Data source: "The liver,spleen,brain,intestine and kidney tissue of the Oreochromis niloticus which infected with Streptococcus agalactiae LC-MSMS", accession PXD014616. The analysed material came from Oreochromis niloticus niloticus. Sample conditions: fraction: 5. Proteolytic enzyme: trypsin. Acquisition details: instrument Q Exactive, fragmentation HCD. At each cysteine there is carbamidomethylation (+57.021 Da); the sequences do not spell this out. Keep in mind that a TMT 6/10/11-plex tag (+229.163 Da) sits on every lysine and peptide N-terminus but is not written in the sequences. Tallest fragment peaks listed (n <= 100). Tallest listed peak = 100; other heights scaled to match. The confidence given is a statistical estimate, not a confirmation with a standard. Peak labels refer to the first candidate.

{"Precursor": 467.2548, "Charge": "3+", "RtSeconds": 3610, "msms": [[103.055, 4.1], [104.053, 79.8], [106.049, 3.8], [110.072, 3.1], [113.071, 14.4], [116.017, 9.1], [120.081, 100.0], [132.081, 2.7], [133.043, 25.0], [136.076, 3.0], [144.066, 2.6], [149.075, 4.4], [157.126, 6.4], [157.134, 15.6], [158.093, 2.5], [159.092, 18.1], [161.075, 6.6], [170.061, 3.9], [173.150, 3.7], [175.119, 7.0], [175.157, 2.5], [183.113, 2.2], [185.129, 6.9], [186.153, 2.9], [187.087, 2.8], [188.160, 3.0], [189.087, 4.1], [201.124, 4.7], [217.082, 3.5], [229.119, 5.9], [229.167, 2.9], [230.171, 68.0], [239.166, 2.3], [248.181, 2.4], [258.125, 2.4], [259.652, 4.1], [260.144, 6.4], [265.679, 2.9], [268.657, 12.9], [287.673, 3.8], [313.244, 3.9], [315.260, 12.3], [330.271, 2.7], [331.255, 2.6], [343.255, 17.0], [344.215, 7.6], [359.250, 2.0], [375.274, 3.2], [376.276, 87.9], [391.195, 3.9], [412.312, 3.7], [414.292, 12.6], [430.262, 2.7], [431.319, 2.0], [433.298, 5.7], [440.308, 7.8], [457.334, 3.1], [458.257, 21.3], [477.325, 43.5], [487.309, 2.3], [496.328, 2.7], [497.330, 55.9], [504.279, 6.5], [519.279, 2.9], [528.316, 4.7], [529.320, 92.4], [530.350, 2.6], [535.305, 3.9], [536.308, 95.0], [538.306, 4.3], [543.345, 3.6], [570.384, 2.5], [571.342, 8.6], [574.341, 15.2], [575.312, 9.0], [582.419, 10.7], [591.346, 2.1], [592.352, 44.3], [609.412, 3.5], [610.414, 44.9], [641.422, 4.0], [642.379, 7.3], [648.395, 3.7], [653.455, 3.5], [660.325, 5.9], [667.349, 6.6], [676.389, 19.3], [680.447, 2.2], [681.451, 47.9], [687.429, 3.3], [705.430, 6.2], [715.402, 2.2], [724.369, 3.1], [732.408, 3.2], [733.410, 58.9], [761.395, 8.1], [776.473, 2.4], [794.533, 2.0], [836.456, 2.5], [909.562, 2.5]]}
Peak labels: 376.276: y1 +K | 536.308: y2 +C | 268.657: y2++ | 667.349: y3 +M | 724.369: y4 +G | 343.255: b1 +I | 414.292: b2 +A | 529.320: b3 +D | 676.389: b4 +F | 733.410: b5 +G | 359.250: y1-NH3 | 519.279: y2-NH3 | 260.144: y2-NH3++ | 715.402: b5-H2O | 315.260: a1 | 648.395: a4 | 104.053: imm M | 120.081: imm F | 133.043: imm C(cam) | 230.171: tag ion
Proposed sequence: IADFGMCK
Estimated confidence: 55%
Alternative assignments: LADFGMCK (40%)
Mass alone cannot separate the I and L versions.